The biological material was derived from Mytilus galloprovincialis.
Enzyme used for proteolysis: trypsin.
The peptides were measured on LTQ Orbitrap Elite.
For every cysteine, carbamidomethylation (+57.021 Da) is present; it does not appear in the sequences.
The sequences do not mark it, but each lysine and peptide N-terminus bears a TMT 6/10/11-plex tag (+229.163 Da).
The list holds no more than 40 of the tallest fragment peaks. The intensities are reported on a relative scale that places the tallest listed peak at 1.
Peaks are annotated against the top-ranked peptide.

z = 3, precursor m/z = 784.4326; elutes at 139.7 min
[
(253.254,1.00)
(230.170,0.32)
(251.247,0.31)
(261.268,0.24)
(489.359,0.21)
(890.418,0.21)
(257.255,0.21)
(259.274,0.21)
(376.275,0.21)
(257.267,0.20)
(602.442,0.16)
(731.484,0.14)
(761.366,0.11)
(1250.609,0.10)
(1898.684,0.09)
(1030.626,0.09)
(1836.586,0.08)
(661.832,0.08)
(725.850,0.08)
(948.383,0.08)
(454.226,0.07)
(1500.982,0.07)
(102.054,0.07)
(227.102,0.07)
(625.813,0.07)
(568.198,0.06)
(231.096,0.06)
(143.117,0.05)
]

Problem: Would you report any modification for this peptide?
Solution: Negative.

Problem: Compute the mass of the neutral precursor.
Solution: It is 2350.276 Da, since (m/z − 1.00728) × 3 gives that value.

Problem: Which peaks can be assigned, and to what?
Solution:
y1+ +K	376.275
y2+ +L	489.359
y3+ +L	602.442
y4+ +E	731.484
y7+ +EAV	1030.626
b5++	454.226
b8+ +ITE	1250.609
b8++	625.813
b10++ +AE	725.850
b11++ +A	761.366
b5-NH3+	890.418
immonium E	102.054
cleaved tag	230.170

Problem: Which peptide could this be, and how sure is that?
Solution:
1. NYREDITEAEAVELLK | high